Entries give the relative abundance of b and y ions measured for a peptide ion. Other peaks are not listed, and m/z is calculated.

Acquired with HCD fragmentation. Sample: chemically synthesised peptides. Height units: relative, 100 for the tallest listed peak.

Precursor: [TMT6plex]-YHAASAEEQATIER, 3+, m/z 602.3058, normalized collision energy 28
175.12 <38.0%> y(1)
265.65 <18.0%> b(2) 2+
301.17 <90.0%> b(3) 2+
304.16 <14.0%> y(2)
336.69 <93.0%> b(4) 2+
380.20 <87.0%> b(5) 2+
415.72 <59.0%> b(6) 2+
417.25 <15.0%> y(3)
423.72 <23.0%> y(7) 2+
480.24 <100.0%> b(7) 2+
488.24 <26.0%> y(8) 2+
518.29 <54.0%> y(4)
530.29 <40.0%> b(2)
544.76 <65.0%> b(8) 2+
589.33 <91.0%> y(5)
601.33 <24.0%> b(3)
608.79 <60.0%> b(9) 2+
672.37 <35.0%> b(4)
717.39 <58.0%> y(6)
830.44 <21.0%> b(6)
846.43 <85.0%> y(7)
975.47 <43.0%> y(8)
1133.54 <42.0%> y(10)

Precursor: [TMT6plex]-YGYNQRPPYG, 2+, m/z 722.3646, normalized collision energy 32
239.10 <2.0%> y(2)
336.16 <18.0%> y(3)
393.23 <23.0%> b(1)
433.21 <100.0%> y(4)
450.26 <14.0%> b(2)
497.74 <4.0%> y(8) 2+
506.26 <60.0%> b(6) 2+
554.79 <3.0%> b(7) 2+
589.31 <6.0%> y(5)
603.32 <2.0%> b(8) 2+
613.32 <20.0%> b(3)
684.85 <12.0%> b(9) 2+
717.37 <7.0%> y(6)
727.36 <22.0%> b(4)
831.41 <10.0%> y(7)
855.42 <16.0%> b(5)
1011.52 <20.0%> b(6)
1051.50 <40.0%> y(9)

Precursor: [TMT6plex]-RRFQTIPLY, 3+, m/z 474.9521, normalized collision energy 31
182.08 <46.0%> y(1)
295.17 <2.0%> y(2)
345.22 <2.0%> b(3) 2+
392.22 <3.0%> y(3)
409.25 <2.0%> b(4) 2+
459.78 <20.0%> b(5) 2+
516.32 <100.0%> b(6) 2+
564.85 <47.0%> b(7) 2+
621.39 <75.0%> b(8) 2+
1031.63 <1.0%> b(6)

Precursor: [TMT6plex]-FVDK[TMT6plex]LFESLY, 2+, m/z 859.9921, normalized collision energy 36
377.24 <25.0%> b(1)
382.20 <20.0%> y(3)
476.31 <14.0%> b(2)
531.34 <29.0%> b(5) 2+
591.33 <53.0%> b(3)
604.88 <40.0%> b(6) 2+
669.40 <100.0%> b(7) 2+
712.91 <84.0%> b(8) 2+
769.46 <27.0%> b(9) 2+
948.59 <7.0%> b(4)
1061.68 <8.0%> b(5)
1128.65 <29.0%> y(7)
1243.68 <12.0%> y(8)
1342.75 <13.0%> y(9)

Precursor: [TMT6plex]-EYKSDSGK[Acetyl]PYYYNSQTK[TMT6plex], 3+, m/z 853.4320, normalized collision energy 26
376.28 <32.0%> y(1)
477.32 <42.0%> y(2)
485.26 <6.0%> y(6) 2+
566.80 <5.0%> y(7) 2+
583.80 <36.0%> b(8) 2+
605.38 <26.0%> y(3)
632.32 <5.0%> b(9) 2+
650.37 <9.0%> b(3)
692.41 <46.0%> y(4)
696.85 <100.0%> y(9) 2+
713.86 <30.0%> b(10) 2+
781.91 <7.0%> y(10) 2+
795.39 <39.0%> b(11) 2+
806.46 <62.0%> y(5)
852.43 <10.0%> b(5)
876.92 <13.0%> b(12) 2+
939.46 <7.0%> b(6)
969.52 <58.0%> y(6)
977.46 <7.0%> b(14) 2+
996.48 <8.0%> b(7)
1132.58 <29.0%> y(7)
1166.59 <84.0%> b(8)
1295.65 <9.0%> y(8)
1392.70 <42.0%> y(9)

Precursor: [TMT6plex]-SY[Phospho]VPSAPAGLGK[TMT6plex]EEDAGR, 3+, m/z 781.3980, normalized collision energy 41
175.12 <28.0%> y(1)
232.14 <6.0%> y(2)
303.18 <100.0%> y(3)
317.20 <27.0%> b(1)
418.20 <12.0%> y(4)
545.79 <2.0%> y(8) 2+
547.25 <7.0%> y(5)
560.23 <29.0%> b(2)
602.33 <1.0%> y(9) 2+
630.84 <2.0%> y(10) 2+
659.30 <38.0%> b(3)
676.29 <3.0%> y(6)
714.89 <10.0%> y(12) 2+
750.40 <2.0%> y(13) 2+
756.35 <2.0%> b(4)
833.95 <2.0%> b(12) 2+
842.45 <5.0%> y(15) 2+
914.42 <4.0%> b(6)
1084.54 <1.0%> b(17) 2+
1090.57 <3.0%> y(8)
1260.67 <2.0%> y(10)
1331.71 <1.0%> y(11)
1428.76 <5.0%> y(12)
1683.89 <2.0%> y(15)

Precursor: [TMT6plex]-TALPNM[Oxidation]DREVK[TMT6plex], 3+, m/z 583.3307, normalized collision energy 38
331.22 <20.0%> b(1)
376.28 <50.0%> y(1)
380.75 <70.0%> y(4) 2+
402.26 <50.0%> b(2)
438.26 <20.0%> y(5) 2+
475.34 <30.0%> y(2)
515.34 <100.0%> b(3)
604.39 <30.0%> y(3)
726.43 <10.0%> b(5)

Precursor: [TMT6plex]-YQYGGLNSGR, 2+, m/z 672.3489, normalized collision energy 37
175.12 <40.0%> y(1)
232.14 <12.0%> y(2)
319.17 <14.0%> y(3)
393.23 <74.0%> b(1)
433.22 <10.0%> y(4)
521.29 <83.0%> b(2)
546.30 <7.0%> y(5)
603.32 <12.0%> y(6)
660.34 <51.0%> y(7)
684.36 <31.0%> b(3)
741.38 <31.0%> b(4)
798.40 <100.0%> b(5)
823.41 <56.0%> y(8)
911.48 <45.0%> b(6)
951.46 <68.0%> y(9)
1025.53 <28.0%> b(7)
1112.56 <8.0%> b(8)
1169.58 <27.0%> b(9)

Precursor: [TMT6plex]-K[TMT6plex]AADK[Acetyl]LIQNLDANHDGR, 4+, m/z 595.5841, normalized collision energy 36
175.12 <7.0%> y(1)
232.14 <19.0%> y(2)
242.62 <5.0%> y(4) 2+
299.64 <6.0%> y(5) 2+
335.16 <7.0%> y(6) 2+
347.17 <9.0%> y(3)
422.77 <34.0%> b(4) 2+
484.23 <6.0%> y(4)
507.82 <89.0%> b(5) 2+
532.67 <5.0%> b(10) 3+
564.36 <100.0%> b(6) 2+
620.91 <37.0%> b(7) 2+
669.31 <25.0%> y(6)
684.93 <19.0%> b(8) 2+
741.96 <16.0%> b(9) 2+
784.33 <34.0%> y(7)
897.42 <10.0%> y(8)
1011.46 <12.0%> y(9)
1139.52 <5.0%> y(10)

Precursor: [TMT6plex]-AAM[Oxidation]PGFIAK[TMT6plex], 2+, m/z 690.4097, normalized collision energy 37
301.21 <51.0%> b(1)
372.24 <82.0%> b(2)
376.28 <44.0%> y(1)
431.27 <4.0%> y(6) 2+
447.31 <50.0%> y(2)
519.28 <23.0%> b(3)
560.40 <26.0%> y(3)
673.35 <2.0%> b(5)
707.47 <13.0%> y(4)
764.49 <15.0%> y(5)
820.42 <5.0%> b(6)
861.54 <100.0%> y(6)
933.51 <4.0%> b(7)
1004.54 <3.0%> b(8)
1008.57 <2.0%> y(7)
1079.61 <3.0%> y(8)